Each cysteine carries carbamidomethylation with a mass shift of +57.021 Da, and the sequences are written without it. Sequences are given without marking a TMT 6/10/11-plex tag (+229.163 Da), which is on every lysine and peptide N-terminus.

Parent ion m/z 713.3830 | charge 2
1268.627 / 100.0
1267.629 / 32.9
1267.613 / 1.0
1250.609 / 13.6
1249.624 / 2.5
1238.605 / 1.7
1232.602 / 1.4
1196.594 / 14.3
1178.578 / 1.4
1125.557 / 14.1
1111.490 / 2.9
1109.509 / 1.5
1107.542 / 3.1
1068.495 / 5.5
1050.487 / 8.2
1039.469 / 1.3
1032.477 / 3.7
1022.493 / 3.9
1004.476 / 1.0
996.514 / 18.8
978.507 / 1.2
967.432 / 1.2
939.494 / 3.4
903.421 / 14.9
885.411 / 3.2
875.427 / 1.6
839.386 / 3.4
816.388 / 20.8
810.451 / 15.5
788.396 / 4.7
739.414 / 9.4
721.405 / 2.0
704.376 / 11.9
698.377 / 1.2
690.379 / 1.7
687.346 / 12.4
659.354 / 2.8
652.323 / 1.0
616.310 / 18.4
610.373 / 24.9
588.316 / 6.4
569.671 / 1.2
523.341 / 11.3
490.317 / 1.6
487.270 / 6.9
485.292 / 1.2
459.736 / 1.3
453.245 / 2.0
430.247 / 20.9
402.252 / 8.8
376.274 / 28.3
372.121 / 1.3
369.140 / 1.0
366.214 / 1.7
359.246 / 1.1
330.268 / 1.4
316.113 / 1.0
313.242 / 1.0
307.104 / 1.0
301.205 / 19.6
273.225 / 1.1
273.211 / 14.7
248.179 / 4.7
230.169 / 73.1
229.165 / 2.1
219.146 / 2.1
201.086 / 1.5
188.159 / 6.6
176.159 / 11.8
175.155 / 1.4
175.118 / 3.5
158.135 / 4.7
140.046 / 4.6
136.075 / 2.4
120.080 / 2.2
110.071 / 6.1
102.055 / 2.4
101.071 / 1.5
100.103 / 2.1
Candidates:
- AEGEAESFK [secure]
PTMs: only the fixed ones
Chemical formula: C57[13C]8H102N12[15N]2O21
Calculated monoisotopic mass: 1424.7553 Da
Mass error: -2.7 ppm
Share of listed intensity explained: 61%
Cleavages seen: 8 of 8
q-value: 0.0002
Organism: Nematostella vectensis
Precursor neutral mass: 1424.751 Da
Order not shown by the fragments: none
Peak identities:
102.055: imm. E
120.080: imm. F
201.086: EA internal
230.169: cleaved tag
273.211: a1
301.205: b1
316.113: EGE internal
359.246: y1-NH3
376.274: y1
402.252: a2
430.247: b2
487.270: b3
523.341: y2
588.316: a4
610.373: y3
616.310: b4
659.354: a5
687.346: b5
704.376: precursor-H2O++
721.405: y4-H2O
739.414: y4
788.396: a6
810.451: y5
816.388: b6
875.427: a7
885.411: b7-H2O
903.421: b7
939.494: y6
978.507: y7-H2O
996.514: y7
1022.493: a8
1032.477: b8-H2O
1050.487: b8
1107.542: y8-H2O
1125.557: y8

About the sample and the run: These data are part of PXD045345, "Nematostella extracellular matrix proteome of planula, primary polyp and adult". Biological source: Nematostella vectensis. Experimental condition: material: decellularized mesoglea (extracellular matrix). Proteins were digested with trypsin. What were the spectra measured on? Q Exactive.